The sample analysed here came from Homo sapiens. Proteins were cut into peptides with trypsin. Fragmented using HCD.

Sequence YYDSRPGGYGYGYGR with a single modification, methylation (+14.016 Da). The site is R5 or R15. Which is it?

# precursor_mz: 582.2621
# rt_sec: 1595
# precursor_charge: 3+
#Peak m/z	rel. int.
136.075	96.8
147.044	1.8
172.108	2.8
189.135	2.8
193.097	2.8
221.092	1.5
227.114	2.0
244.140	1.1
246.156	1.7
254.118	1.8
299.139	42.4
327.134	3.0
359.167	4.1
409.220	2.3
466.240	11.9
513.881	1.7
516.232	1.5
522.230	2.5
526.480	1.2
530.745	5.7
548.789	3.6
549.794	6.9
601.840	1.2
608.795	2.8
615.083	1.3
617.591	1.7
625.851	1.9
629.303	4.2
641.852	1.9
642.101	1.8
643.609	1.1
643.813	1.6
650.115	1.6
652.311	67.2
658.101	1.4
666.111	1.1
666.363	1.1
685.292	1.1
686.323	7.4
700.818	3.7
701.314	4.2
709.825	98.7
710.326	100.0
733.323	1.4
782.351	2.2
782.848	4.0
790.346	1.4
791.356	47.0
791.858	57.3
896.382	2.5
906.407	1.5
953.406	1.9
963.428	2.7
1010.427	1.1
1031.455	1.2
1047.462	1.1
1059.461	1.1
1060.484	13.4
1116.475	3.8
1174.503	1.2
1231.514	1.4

There is a fit between y4 at 466.240, y6 at 686.323 and y10 at 1060.484 and R15, and none between y4 at 466.240, y6 at 686.323 and y10 at 1060.484 and R5. R15 is the modified position, so the peptide reads YYDSRPGGYGYGYGR(me).

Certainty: 0.99
Ions assigned: imm(Y) (136.075) | y1-NH3 (172.108) | y1 (189.135) | internal GY-CO (193.097) | internal GY (221.092) | internal SR (244.140) | y2 (246.156) | a2 (299.139) | b2 (327.134) | internal DSR (359.167) | y3 (409.220) | y4 (466.240) | y10-NH3++ (522.230) | y10++ (530.745) | y11++ (608.795) | y5 (629.303) | y12++ (652.311) | b5 (685.292) | y6 (686.323) | y13-H2O++ (700.818) | y13-NH3++ (701.314) | y13++ (709.825) | y13++ 13C (710.326) | b6 (782.351) | y14-NH3++ (782.848) | y14++ (791.356) | y14++ 13C (791.858) | b8 (896.382) | y8 (906.407) | y9 (963.428) | y10 (1060.484) | b10 (1116.475)